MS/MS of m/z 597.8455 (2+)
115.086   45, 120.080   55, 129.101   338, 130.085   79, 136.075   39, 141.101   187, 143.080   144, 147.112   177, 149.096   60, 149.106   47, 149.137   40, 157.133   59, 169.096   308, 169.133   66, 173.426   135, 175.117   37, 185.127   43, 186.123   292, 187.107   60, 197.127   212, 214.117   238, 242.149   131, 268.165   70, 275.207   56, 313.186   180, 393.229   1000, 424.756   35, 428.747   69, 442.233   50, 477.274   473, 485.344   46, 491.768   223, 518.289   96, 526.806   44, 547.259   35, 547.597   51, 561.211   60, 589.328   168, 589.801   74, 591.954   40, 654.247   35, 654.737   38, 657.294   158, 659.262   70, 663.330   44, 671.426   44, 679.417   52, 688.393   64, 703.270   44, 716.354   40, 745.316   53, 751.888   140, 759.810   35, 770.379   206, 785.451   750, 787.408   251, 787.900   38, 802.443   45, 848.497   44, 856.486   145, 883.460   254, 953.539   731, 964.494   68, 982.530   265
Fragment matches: 147.11: y1 | 518.29: y5 | 589.33: y6 | 688.39: y7 | 785.45: y8 | 393.23: y8^2 | 856.49: y9 | 428.75: y9^2 | 953.54: y10 | 477.27: y10^2 | 526.81: y11^2 | 143.08: b2 | 242.15: b3 | 129.10: y1-18 | 130.09: y1-17 | 115.09: a2 | 141.10: internal-PA-28 | 169.10: internal-PA | 169.13: internal-VP-28 | 197.13: internal-VP | 268.17: internal-AVP
Putative peptide: AAVPAPVAGNTVK
P(correct): 0.99
Modified residues: none | Elemental formula: C53H91N15O16 | Monoisotopic mass: 1193.6768 Da | Precursor mass error: -0.3 ppm | Share of listed intensity explained: 58% | Cleavages seen: 8 of 12 | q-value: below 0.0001 | Order not shown by the fragments: G9-V12

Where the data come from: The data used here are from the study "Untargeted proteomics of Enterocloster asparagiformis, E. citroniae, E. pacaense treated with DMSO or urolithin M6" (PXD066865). Sample conditions: material: cell lysate; treatment: vehicle (DMSO); time: 4 h. The protease used was trypsin. Instrument = Orbitrap Fusion.